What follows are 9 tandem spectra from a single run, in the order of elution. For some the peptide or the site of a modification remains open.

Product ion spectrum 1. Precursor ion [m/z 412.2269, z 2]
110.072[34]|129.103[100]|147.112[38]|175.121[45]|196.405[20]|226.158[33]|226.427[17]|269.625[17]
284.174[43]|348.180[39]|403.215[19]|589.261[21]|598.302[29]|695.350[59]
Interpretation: KPHAGEGK (confidence 0.75); or other (confidence 0.25)
Ions assigned: y1 at 147.11 | y6 at 598.30 | y7 at 695.35 | y7(2+) at 348.18 | b2 at 226.16 | y1-18 at 129.10 | precursor-18(2+) at 403.22 | immonium H at 110.07

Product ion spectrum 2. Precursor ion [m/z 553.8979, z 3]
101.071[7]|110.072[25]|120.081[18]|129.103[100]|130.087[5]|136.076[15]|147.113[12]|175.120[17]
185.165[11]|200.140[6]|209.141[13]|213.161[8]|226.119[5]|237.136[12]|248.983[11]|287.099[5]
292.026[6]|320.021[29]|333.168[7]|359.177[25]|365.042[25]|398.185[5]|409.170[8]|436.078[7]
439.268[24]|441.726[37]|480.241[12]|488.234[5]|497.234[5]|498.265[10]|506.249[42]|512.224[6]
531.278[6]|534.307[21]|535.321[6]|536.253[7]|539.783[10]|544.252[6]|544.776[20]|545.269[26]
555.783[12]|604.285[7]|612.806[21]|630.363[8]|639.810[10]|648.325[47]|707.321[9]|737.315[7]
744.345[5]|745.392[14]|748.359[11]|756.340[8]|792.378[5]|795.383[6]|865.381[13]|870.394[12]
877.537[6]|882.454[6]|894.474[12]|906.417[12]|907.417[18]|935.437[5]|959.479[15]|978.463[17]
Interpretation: unidentified

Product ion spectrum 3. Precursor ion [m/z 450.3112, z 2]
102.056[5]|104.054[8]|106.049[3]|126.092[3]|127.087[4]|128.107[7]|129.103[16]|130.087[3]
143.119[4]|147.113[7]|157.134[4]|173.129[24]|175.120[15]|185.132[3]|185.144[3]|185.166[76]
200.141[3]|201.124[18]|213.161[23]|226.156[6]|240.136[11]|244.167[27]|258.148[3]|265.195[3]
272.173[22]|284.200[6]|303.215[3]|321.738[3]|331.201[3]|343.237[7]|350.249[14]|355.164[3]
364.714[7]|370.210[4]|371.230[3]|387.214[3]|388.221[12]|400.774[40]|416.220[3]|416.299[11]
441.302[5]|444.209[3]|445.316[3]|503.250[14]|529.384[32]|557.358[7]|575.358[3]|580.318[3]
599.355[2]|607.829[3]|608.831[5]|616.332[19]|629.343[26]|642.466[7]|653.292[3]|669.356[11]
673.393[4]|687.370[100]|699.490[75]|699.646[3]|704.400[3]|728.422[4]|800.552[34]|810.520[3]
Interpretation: VTGILLKR (confidence 0.90)
Ions assigned: y1 at 175.12 | y2 at 303.22 | y3 at 416.30 | y4 at 529.38 | y4(2+) at 265.20 | y5 at 642.47 | y5(2+) at 321.74 | y6 at 699.49 | y6(2+) at 350.25 | y7(2+) at 400.77 | b2 at 201.12 | b3 at 258.15 | b4 at 371.23 | b3-18 at 240.14 | a2 at 173.13 | a4 at 343.24 | precursor-18(2+) at 441.30 | internal GIL at 284.20

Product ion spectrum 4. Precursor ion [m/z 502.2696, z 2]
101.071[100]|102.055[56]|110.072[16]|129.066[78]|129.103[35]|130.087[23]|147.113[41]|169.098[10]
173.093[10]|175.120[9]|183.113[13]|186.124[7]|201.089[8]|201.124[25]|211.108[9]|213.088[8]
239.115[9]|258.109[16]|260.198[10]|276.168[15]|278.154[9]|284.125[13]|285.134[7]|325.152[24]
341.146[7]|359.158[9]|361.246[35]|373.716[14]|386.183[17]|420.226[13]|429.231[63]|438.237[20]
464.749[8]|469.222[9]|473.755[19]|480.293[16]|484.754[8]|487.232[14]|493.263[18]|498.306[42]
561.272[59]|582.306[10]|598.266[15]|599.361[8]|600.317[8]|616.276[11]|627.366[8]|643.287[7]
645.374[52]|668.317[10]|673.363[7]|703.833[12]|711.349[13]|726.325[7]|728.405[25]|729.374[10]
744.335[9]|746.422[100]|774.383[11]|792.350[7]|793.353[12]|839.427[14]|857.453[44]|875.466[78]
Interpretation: not identified

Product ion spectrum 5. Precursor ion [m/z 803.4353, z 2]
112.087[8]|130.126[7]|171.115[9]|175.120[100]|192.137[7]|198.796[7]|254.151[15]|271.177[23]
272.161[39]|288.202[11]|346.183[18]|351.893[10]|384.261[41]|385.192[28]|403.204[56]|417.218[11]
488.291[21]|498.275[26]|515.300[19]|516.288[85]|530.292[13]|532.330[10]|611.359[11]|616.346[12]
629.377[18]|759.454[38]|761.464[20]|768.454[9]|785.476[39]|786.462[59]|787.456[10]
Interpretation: none found

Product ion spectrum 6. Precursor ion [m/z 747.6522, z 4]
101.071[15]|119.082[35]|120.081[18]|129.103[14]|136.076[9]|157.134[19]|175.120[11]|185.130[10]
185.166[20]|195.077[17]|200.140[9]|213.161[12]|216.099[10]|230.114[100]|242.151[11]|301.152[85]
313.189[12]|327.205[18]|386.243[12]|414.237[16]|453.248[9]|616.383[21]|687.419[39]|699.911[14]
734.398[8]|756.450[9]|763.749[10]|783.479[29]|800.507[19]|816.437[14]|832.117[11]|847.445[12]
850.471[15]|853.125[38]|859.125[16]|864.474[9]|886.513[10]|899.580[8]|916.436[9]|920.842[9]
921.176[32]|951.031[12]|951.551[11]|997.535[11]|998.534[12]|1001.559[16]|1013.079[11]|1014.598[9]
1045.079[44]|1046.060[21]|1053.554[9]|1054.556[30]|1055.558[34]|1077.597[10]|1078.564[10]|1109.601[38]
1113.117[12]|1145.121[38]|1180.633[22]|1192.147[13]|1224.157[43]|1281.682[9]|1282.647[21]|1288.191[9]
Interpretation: no confident match

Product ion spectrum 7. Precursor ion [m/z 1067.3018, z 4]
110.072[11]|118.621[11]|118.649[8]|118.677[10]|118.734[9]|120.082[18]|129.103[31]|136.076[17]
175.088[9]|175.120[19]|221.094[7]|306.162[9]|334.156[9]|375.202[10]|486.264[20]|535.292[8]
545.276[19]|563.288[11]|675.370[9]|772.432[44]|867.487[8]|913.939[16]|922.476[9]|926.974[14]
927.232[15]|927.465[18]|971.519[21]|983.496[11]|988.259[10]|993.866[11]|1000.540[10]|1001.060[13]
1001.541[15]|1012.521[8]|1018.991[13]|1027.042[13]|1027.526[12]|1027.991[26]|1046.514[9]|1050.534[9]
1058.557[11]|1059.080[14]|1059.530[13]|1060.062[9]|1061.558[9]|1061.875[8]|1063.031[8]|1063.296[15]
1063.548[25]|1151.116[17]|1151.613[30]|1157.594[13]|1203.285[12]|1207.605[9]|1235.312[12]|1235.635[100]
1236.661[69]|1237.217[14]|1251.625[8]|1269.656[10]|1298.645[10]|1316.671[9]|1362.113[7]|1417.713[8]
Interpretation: YGVGSVPHTQFDESYKGIGLMPEERFVVELVALKDAER (confidence 0.60); or other (confidence 0.40)
Ions assigned: y1 at 175.12 | y3 at 375.20 | y17(2+) at 1000.54 | y20(2+) at 1151.12 | y32(3+) at 1235.31 | b2 at 221.09 | b6 at 563.29 | b18(2+) at 983.50 | b6-18 at 545.28 | b20-18(2+) at 1059.53 | a6 at 535.29 | precursor-17(4+) at 1063.03 | immonium H at 110.07 | immonium F at 120.08 | immonium Y at 136.08 | y20(2+)+i at 1151.61

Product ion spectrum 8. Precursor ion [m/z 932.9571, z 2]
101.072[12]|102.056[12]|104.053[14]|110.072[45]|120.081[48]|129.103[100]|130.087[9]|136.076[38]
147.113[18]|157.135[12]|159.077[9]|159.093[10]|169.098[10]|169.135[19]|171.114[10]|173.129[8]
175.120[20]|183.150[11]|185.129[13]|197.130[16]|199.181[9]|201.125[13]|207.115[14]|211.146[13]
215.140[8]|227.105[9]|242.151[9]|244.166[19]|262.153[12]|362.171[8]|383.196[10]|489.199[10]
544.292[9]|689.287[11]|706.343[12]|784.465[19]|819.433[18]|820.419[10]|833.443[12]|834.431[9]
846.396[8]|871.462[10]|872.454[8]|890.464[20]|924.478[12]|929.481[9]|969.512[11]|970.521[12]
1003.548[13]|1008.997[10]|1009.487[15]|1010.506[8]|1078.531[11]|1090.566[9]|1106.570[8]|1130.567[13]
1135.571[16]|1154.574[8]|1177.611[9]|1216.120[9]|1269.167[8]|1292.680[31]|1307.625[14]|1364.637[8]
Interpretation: not identified

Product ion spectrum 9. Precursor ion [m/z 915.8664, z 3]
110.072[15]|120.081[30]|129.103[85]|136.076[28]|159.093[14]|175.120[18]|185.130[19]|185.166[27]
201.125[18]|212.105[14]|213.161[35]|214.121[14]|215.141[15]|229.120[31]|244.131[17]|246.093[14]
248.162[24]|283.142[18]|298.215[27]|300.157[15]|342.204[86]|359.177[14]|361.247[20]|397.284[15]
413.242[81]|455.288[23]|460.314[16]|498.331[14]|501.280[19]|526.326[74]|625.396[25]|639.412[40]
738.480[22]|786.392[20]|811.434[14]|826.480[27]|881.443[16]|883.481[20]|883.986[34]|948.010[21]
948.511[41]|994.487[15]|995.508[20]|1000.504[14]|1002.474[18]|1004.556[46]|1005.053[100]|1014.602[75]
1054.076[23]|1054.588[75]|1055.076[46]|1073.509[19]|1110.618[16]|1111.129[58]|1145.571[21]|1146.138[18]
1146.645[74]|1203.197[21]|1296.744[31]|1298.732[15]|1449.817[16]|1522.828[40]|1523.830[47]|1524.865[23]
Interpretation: no reliable match

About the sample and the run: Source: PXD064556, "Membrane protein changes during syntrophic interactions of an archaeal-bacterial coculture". Species in the dataset: Nitratidesulfovibrio vulgaris str. Hildenborough and Methanococcus maripaludis S2. Experimental condition: material: whole cells; medium: CCMA medium, anaerobic, 37 °C; time: stationary phase. Proteins were digested with trypsin. Acquisition details: instrument Orbitrap Exploris 480, fragmentation HCD.